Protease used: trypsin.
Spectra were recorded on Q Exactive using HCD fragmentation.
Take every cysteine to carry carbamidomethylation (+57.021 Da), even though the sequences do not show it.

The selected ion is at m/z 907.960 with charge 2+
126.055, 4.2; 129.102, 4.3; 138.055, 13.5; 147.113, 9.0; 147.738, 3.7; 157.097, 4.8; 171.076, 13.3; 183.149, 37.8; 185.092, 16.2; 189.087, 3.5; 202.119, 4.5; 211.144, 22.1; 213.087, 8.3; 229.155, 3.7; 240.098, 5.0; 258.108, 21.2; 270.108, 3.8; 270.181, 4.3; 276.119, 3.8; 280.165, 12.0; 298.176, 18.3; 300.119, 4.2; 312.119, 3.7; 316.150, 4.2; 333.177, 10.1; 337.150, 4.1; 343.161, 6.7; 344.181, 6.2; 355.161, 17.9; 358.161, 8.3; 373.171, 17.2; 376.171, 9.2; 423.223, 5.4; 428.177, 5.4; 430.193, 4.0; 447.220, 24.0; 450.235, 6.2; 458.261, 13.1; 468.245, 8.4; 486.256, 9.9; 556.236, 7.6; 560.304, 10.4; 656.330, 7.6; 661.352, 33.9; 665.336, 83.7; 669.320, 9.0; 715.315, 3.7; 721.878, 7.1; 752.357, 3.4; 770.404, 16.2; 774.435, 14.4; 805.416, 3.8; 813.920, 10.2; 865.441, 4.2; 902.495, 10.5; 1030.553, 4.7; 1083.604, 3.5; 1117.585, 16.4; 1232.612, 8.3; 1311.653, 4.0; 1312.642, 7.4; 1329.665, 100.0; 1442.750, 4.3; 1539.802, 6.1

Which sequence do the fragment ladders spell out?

The precursor sits at m/z 907.960 with charge 2+, so the neutral mass is 1813.905 Da.

Reading the y ions from the C-terminus, with water plus a proton (19.018) as the start:
y1 147.113: +128.095 = K
y 333.177: +186.064 = possibly W, or A + D, or E + G
y 447.220: +114.043 = N
y 560.304: +113.084 = L/I
y 661.352: +101.048 = T
y 774.435: +113.083 = L/I
y 902.495: +128.060 = Q
y 1030.553: +128.058 = Q
y 1117.585: +87.032 = S
y 1232.612: +115.027 = D
y 1329.665: +97.053 = P
y 1442.750: +113.085 = L/I
y 1539.802: +97.052 = P
Remainder from the last y ion to MH+: 275.11 = possibly F + Q, or K + M(+15.99), or M(+15.99) + Q

b fragments, read from the N-terminus, starting with one proton (1.007):
b2 189.087: +188.080 = possibly G + M, or S + T
b3 276.119: +87.032 = S
b4 373.171: +97.052 = P
b5 486.256: +113.085 = L/I

That gives (188.080 Da)SPLPDSQQLTLN(186.064 Da)K; these steps do not settle the rest. L = Leu or Ile.

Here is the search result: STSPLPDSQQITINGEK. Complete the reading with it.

Gap 188.080 -> ST (188.080)
Gap 186.064 -> GE (186.064)
Total: 1813.906 Da calculated, 1813.905 Da from the precursor.

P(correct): 99%
Peak identities: y12 (1329.665), y12(2+) (665.336), internal PL-CO (183.149), y6 (661.352), y4 (447.220), internal PL (211.144), b3-H2O (258.108), internal SPL (298.176), b4-H2O (355.161), b4 (373.171), y10 (1117.585), y14(2+) (770.404), internal SP (185.092), y7 (774.435), b2-H2O (171.076), a5 (458.261), internal SPL-H2O (280.165), y8 (902.495), y5 (560.304), y15(2+) (813.920), y3 (333.177), b5 (486.256), internal PDSQQI (669.320), y1 (147.113), b5-H2O (468.245), internal PD (213.087), y11 (1232.612), y12-H2O(2+) (656.330), internal PDSQQ (556.236), y12-NH3 (1312.642), y13(2+) (721.878), y14 (1539.802), internal PDSQ (428.177), internal PLPD (423.223), internal SP-CO (157.097), y9 (1030.553), y1-H2O (129.102), y13 (1442.750), y3-NH3 (316.150), internal PDS (300.119), y4-NH3 (430.193), y12-H2O (1311.653), b3 (276.119), b2 (189.087)